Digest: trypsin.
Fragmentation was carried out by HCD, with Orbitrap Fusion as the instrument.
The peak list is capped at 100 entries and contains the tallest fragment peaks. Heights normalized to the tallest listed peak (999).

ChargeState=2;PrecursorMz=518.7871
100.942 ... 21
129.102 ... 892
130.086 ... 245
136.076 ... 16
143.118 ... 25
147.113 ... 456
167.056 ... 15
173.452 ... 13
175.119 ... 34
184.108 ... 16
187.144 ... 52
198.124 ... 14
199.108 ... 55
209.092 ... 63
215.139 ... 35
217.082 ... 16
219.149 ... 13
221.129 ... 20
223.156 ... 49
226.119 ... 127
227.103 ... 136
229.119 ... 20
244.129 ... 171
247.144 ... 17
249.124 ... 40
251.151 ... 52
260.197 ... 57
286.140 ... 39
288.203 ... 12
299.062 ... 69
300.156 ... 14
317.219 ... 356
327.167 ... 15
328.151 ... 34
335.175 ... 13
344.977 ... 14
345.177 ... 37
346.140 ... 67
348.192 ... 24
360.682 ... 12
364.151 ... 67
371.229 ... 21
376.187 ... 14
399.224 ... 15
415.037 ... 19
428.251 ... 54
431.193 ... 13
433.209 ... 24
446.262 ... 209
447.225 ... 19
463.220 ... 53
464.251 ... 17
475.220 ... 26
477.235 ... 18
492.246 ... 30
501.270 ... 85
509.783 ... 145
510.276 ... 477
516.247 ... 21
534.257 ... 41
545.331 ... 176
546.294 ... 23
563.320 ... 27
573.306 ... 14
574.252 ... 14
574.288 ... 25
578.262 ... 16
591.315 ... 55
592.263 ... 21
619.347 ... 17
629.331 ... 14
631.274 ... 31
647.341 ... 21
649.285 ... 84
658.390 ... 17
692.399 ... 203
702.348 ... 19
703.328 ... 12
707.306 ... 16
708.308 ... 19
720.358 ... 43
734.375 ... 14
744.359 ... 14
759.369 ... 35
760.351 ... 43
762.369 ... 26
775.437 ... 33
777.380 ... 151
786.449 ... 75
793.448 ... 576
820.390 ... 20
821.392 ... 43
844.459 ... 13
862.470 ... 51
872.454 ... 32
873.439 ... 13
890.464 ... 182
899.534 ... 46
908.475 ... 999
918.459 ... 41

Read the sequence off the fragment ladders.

The neutral mass calculated from the precursor m/z 518.7871 and charge 2+ is 1035.560 Da.

Starting from water plus a proton (19.018), the y series reads from the C-terminus:
y1 147.113: +128.095 = K
y2 260.197: +113.084 = L/I
y3 317.219: +57.022 = G
y4 446.262: +129.043 = E
y5 545.331: +99.069 = V
y6 692.399: +147.068 = F
y7 793.448: +101.049 = T
y8 908.475: +115.027 = D
What is left from the last y ion to MH+: 128.09 = K

b series, N-terminal end first, starting from the mass of a proton (1.007):
b2 244.129: +243.122 = maybe D + K, or R + S; order not shown
b3 345.177: +101.048 = T
b4 492.246: +147.069 = F
b5 591.315: +99.069 = V
b6 720.358: +129.043 = E
b7 777.380: +57.022 = G
b8 890.464: +113.084 = L/I
From the last b ion up to MH+ less water: 128.09 = K

The matched sequence, KDTFVEGIK, has a theoretical mass of 1035.560 Da. Note that the steps do not separate L from I.

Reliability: 0.99
Annotated peaks:
129.102,y1-H2O
130.086,y1-NH3
147.113,y1
217.082,internal-DT
219.149,internal-FV-CO
221.129,internal-TF-CO
226.119,b2-H2O
227.103,b2-NH3
229.119,internal-VE
244.129,b2
247.144,internal-FV
249.124,internal-TF
260.197,y2
286.140,internal-VEG
300.156,internal-EGI
317.219,y3
327.167,b3-H2O
328.151,b3-NH3
345.177,b3
346.140,internal-DTF-H2O
348.192,internal-TFV
360.682,b6^2+
364.151,internal-DTF
376.187,internal-FVE
399.224,internal-VEGI
428.251,y4-H2O
433.209,internal-FVEG
446.262,y4
463.220,internal-DTFV
464.251,a4
475.220,b4-NH3
477.235,internal-TFVE
492.246,b4
509.783,precursor-H2O^2+
510.276,precursor-NH3^2+
545.331,y5
563.320,a5
573.306,b5-H2O
574.288,b5-NH3
591.315,b5
692.399,y6
702.348,b6-H2O
703.328,b6-NH3
720.358,b6
759.369,b7-H2O
760.351,b7-NH3
775.437,y7-H2O
777.380,b7
793.448,y7
862.470,a8
872.454,b8-H2O
873.439,b8-NH3
890.464,b8
908.475,y8